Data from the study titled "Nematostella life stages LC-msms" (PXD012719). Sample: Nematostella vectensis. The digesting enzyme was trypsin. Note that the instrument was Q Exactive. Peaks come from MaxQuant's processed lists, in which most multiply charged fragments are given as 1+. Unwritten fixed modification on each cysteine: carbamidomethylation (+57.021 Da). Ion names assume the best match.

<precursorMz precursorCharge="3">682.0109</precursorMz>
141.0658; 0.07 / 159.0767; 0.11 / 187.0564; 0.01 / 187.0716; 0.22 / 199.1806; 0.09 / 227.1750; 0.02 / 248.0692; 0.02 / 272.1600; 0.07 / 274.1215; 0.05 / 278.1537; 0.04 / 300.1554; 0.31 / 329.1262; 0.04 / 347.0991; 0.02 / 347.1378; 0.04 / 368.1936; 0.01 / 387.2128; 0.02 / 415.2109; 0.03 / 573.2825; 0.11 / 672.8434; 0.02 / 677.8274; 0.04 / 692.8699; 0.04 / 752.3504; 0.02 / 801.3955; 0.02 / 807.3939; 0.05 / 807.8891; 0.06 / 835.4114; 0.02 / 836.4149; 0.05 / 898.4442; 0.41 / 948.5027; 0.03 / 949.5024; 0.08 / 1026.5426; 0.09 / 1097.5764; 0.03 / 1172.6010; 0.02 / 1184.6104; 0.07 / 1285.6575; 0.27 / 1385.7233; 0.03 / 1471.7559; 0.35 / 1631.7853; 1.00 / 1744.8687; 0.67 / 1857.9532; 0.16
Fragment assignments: 278.1537 is y2, 415.2109 is y3, 573.2825 is y5, 801.3955 is y7, 898.4442 is y8, 1026.5426 is y9, 1097.5764 is y10, 1184.6104 is y11, 1285.6575 is y12, 692.8699 is y13^2, 1631.7853 is y15, 1744.8687 is y16, 1857.9532 is y17, 187.0716 is b2, 300.1554 is b3, 1471.7559 is b14, 807.3939 is y15-H2O^2, 807.8891 is y15-NH3^2, 159.0767 is a2, 272.1600 is a3, 199.1806 is int. II-CO, 227.1750 is int. II, 248.0692 is int. CS, 274.1215 is int. IC, 329.1262 is int. CSV-H2O, 347.1378 is int. CSV
Likeliest peptide: GEIICSVTSAKPLDASHMK [almost certain, 99%]
Modified residues: only the fixed ones
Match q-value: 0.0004
From protein: Oligomycin sensitivity conferral protein (NEMVEDRAFT_v1g94346, A7RV43)
Protein's organism: Nematostella vectensis
Order not shown by the fragments: G1-E2, C5-S6, L13-D14, A15-S16, M18-K19